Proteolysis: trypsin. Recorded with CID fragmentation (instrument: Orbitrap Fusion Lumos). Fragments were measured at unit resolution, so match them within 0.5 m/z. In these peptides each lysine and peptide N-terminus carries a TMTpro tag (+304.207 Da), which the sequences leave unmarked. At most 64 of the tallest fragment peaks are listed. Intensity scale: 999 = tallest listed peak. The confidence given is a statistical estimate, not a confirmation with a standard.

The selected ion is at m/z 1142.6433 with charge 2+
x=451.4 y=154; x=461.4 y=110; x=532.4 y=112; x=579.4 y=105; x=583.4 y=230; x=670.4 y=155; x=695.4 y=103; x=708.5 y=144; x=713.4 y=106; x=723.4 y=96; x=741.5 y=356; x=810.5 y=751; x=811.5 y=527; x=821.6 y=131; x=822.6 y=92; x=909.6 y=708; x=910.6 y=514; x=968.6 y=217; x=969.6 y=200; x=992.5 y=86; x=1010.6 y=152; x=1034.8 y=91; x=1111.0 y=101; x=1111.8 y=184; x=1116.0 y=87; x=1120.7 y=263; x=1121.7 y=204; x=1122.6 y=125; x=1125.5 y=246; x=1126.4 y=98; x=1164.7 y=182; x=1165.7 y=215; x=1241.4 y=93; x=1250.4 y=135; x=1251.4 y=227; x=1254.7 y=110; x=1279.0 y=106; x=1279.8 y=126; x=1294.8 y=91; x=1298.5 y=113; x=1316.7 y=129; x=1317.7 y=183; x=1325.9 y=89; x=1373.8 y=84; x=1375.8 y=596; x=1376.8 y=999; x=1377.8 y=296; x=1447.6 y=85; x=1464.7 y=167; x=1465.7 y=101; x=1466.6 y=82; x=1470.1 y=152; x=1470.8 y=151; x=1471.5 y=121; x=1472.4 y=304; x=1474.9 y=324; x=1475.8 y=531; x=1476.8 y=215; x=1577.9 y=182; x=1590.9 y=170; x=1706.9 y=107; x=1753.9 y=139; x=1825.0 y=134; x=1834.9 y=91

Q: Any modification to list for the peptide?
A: No, none to report.

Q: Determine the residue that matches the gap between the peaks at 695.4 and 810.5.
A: With a residue mass of 115.0, aspartate (D) matches the gap of 115.1.

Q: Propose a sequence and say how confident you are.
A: GVAYDVPNPVFLEQK, 99%

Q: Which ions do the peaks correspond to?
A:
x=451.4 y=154 [y1]; x=461.4 y=110 [b2]; x=532.4 y=112 [b3]; x=579.4 y=105 [y2]; x=583.4 y=230 [n/a]; x=670.4 y=155 [n/a]; x=695.4 y=103 [b4]; x=708.5 y=144 [y3]; x=713.4 y=106 [n/a]; x=723.4 y=96 [n/a]; x=741.5 y=356 [n/a]; x=810.5 y=751 [b5]; x=811.5 y=527 [n/a]; x=821.6 y=131 [y4]; x=822.6 y=92 [n/a]; x=909.6 y=708 [b6]; x=910.6 y=514 [b6 iso1]; x=968.6 y=217 [y5]; x=969.6 y=200 [n/a]; x=992.5 y=86 [n/a]; x=1010.6 y=152 [n/a]; x=1034.8 y=91 [n/a]; x=1111.0 y=101 [n/a]; x=1111.8 y=184 [n/a]; x=1116.0 y=87 [n/a]; x=1120.7 y=263 [b8]; x=1121.7 y=204 [b8 iso1]; x=1122.6 y=125 [n/a]; x=1125.5 y=246 [n/a]; x=1126.4 y=98 [n/a]; x=1164.7 y=182 [y7]; x=1165.7 y=215 [n/a]; x=1241.4 y=93 [n/a]; x=1250.4 y=135 [n/a]; x=1251.4 y=227 [n/a]; x=1254.7 y=110 [n/a]; x=1279.0 y=106 [n/a]; x=1279.8 y=126 [n/a]; x=1294.8 y=91 [n/a]; x=1298.5 y=113 [n/a]; x=1316.7 y=129 [b10]; x=1317.7 y=183 [n/a]; x=1325.9 y=89 [n/a]; x=1373.8 y=84 [n/a]; x=1375.8 y=596 [y9]; x=1376.8 y=999 [n/a]; x=1377.8 y=296 [n/a]; x=1447.6 y=85 [n/a]; x=1464.7 y=167 [n/a]; x=1465.7 y=101 [n/a]; x=1466.6 y=82 [n/a]; x=1470.1 y=152 [n/a]; x=1470.8 y=151 [n/a]; x=1471.5 y=121 [n/a]; x=1472.4 y=304 [n/a]; x=1474.9 y=324 [y10]; x=1475.8 y=531 [n/a]; x=1476.8 y=215 [n/a]; x=1577.9 y=182 [n/a]; x=1590.9 y=170 [n/a]; x=1706.9 y=107 [n/a]; x=1753.9 y=139 [n/a]; x=1825.0 y=134 [n/a]; x=1834.9 y=91 [n/a]

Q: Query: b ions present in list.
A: b2, b3, b4, b5, b6, b8 and b10.

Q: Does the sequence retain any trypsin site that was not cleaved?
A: None.

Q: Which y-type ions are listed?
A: y1, y2, y3, y4, y5, y7, y9 and y10.